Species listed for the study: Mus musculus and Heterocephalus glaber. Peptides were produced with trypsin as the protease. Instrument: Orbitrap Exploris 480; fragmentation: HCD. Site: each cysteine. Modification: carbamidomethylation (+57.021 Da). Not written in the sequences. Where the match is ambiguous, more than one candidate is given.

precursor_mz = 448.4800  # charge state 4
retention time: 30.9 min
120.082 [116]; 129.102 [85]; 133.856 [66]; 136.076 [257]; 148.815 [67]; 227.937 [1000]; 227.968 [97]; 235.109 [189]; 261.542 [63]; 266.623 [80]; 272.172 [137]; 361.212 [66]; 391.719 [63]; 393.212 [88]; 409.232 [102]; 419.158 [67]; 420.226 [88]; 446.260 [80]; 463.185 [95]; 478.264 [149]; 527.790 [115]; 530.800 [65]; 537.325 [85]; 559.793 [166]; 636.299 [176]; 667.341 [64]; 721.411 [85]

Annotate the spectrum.
immonium Y 136.08, y2 272.17, y6-CH4SO²⁺ 361.21, y6²⁺ 393.21, y3 409.23, y8-CH4SO²⁺ 446.26, b4 463.19, y8²⁺ 478.26, y9-CH4SO²⁺ 527.79, y4 537.33, y9²⁺ 559.79, y5-NH3 667.34, y6-CH4SO 721.41

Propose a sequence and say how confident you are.
VDM[+15.9949]TPIYGLTM[+15.9949]KHPR
Conf.: 0.99

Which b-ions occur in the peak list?
b4.

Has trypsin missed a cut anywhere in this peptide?
Total missed: 1 (after K12).